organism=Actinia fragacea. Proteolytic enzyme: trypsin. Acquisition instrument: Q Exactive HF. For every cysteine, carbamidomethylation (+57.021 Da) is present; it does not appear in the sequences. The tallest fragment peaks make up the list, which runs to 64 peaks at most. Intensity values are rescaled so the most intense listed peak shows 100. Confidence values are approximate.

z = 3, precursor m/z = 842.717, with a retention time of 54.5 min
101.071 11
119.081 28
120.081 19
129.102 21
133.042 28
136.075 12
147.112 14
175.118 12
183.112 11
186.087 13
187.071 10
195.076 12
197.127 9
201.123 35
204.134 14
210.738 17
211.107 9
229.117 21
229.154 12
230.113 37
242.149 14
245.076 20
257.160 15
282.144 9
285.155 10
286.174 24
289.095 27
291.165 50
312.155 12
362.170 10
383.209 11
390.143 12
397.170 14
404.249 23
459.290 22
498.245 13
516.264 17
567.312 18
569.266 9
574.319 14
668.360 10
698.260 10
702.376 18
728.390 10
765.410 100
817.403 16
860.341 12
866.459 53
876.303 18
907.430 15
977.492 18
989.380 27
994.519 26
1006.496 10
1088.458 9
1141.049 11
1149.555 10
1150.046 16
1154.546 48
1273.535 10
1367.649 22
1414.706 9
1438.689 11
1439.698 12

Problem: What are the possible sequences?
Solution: EVADEGDCLVAGGVCQTPTYLSGK (very strong)

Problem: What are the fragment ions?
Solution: 101.07 = Q immonium, 129.10 = y1-H2O, 133.04 = C(cam) immonium, 136.08 = Y immonium, 147.11 = y1, 186.09 = internal AGG, 187.07 = internal AD, 201.12 = a2, 204.13 = y2, 211.11 = b2-H2O, 229.12 = b2, 230.11 = internal QT, 245.08 = internal DE, 282.14 = b3-H2O, 285.16 = internal VAGG, 289.10 = internal CQ, 291.17 = y3, 362.17 = internal PTY, 383.21 = y7^2+, 390.14 = internal CQT, 397.17 = b4-H2O, 404.25 = y4, 567.31 = y5, 569.27 = y10-NH3^2+, 668.36 = y6, 698.26 = b7-H2O, 765.41 = y7, 866.46 = y8, 876.30 = b8, 977.49 = y9-NH3, 989.38 = b9, 994.52 = y9, 1088.46 = b10, 1154.55 = y10, 1273.54 = b13, 1367.65 = y13, 1438.69 = y14, 1439.70 = y14 13C